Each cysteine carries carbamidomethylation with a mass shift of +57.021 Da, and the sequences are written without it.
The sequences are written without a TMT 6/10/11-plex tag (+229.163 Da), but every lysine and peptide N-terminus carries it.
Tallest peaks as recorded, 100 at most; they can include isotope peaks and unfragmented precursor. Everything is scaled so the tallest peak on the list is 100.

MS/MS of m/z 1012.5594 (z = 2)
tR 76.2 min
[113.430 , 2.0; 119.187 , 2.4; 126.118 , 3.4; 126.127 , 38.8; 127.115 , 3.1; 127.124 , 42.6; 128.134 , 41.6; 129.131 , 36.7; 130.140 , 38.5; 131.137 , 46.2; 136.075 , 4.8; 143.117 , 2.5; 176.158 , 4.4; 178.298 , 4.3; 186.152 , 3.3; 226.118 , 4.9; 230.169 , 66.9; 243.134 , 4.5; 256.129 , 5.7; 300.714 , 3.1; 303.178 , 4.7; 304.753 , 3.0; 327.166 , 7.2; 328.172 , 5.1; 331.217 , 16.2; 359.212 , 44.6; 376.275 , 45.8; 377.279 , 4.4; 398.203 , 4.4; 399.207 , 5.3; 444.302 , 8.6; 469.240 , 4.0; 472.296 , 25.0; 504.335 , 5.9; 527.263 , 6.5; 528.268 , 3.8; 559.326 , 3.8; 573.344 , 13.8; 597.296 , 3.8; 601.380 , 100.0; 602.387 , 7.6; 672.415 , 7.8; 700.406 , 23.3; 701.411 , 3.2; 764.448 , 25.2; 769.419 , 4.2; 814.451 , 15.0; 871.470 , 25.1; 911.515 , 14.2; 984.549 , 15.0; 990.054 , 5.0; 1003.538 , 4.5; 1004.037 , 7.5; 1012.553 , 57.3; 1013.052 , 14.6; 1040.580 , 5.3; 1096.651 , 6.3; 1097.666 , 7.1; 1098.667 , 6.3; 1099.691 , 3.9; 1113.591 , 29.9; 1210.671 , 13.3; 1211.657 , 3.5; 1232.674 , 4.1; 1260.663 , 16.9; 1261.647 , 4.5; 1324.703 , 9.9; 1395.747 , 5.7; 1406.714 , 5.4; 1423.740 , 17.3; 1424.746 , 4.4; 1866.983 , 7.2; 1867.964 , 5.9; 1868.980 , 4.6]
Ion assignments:
mz,ion
126.12,tag reporter
126.13,tag reporter
127.12,tag reporter
128.13,tag reporter
129.13,tag reporter
130.14,tag reporter
131.14,tag reporter
136.08,imm(Y)
226.12,internal-PQ
230.17,cleaved tag
243.13,internal-LE
331.22,a1
359.21,b1
376.28,y1
377.28,y1 13C
444.30,a2
472.30,b2
504.34,y2
573.34,a3
601.38,y3
602.39,y3 13C
672.42,a4
700.41,b4
701.41,b4 13C
764.45,y4
814.45,b5
871.47,b6
911.52,y5
984.55,b7
1003.54,prec-H2O²⁺
1004.04,prec-NH3²⁺
1012.55,prec²⁺
1013.05,prec²⁺ 13C
1113.59,b8
1210.67,y8
1232.67,a9
1260.66,b9
1324.70,y9
1406.71,b10-NH3
1423.74,b10
1424.75,b10 13C
Call: ELEVNGIEFYPQK
Probability correct: 0.99
Calculated monoisotopic mass: 2023.1032 Da; Precursor mass error: +0.5 ppm; Cleavages seen: 11 of 12; Precursor neutral mass: 2023.104 Da

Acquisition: The study's record names Homo sapiens and Mus musculus. Experimental condition: method: TMT isobaric labelling, high pH reversed-phase fractionation, nanoLC-MS/MS DDA; fraction: fraction 11. The digesting enzyme was trypsin. Fragmented using HCD.